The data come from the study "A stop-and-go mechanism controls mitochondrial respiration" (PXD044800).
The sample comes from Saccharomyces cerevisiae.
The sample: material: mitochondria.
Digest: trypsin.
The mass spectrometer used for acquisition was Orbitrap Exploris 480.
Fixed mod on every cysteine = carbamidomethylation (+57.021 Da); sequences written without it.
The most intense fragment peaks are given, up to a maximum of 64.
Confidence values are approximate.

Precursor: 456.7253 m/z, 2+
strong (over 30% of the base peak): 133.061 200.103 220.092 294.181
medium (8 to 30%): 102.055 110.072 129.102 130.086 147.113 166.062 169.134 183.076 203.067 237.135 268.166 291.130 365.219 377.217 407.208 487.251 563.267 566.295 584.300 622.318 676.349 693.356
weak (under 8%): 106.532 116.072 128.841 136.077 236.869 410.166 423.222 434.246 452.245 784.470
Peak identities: 133.061 -> y1, 220.092 -> y2, 291.130 -> y3, 487.251 -> y5, 584.300 -> y6, 200.103 -> b2, 622.318 -> b6, 693.356 -> b7, 203.067 -> y2-17, 566.295 -> y6-18, 183.076 -> b2-17, 268.166 -> int. PVA, 294.181 -> int. PPV, 365.219 -> int. PPVA, 423.222 -> int. EPPV, 102.055 -> immonium E
ID: AQEPPVASN (0.99)
Modified residues: none; Elemental formula: C38H61N11O15; Calculated monoisotopic mass: 911.4349 Da; Mass error: +1.3 ppm; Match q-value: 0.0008; Termini: one end was not made by the enzyme